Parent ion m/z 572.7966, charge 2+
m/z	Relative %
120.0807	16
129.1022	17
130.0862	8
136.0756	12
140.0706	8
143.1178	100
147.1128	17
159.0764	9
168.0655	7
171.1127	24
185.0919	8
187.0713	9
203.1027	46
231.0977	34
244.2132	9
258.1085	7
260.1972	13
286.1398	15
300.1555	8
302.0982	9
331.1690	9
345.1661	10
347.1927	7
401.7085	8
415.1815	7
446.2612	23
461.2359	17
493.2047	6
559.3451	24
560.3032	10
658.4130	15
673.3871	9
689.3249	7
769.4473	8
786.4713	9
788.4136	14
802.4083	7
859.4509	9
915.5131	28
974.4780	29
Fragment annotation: a2 (143.12), y9 (974.48), b2 (171.11), y1-H2O (129.10), y4 (461.24), y1 (147.11), b3 (286.14), y7 (788.41), y5 (560.30), internal DAD (302.10), internal DA-CO (159.08), y6 (673.39), y8 (859.45), internal DA (187.07), internal IDA (300.16), y1-NH3 (130.09), y3 (347.19), internal IDAD (415.18)
Likeliest peptide: GIDADLVNAEK
Chance of being right: 0.99
PTMs: none; Monoisotopic mass: 1143.5772 Da; Mass error: +1.3 ppm; Intensity explained: 50%; Backbone bonds with an ion: 8 of 10; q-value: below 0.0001; Source protein: Filopodin, putative (EHI_080740, C4M9P2); Residues: 1062-1072; Residues the ladder does not order: G1-I2, A9-E10

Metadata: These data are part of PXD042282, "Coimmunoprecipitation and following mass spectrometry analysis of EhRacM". The specimen is from Entamoeba histolytica HM-1:IMSS. Sample conditions: strain: HM-1:IMSS; material: trophozoites; genotype: HA-EhRacM overexpression; treatment: DSP crosslinking; medium: BIS medium; extract: anti-HA co-immunoprecipitation eluate. Protease used: trypsin. The instrument in this experiment was Orbitrap Fusion Lumos.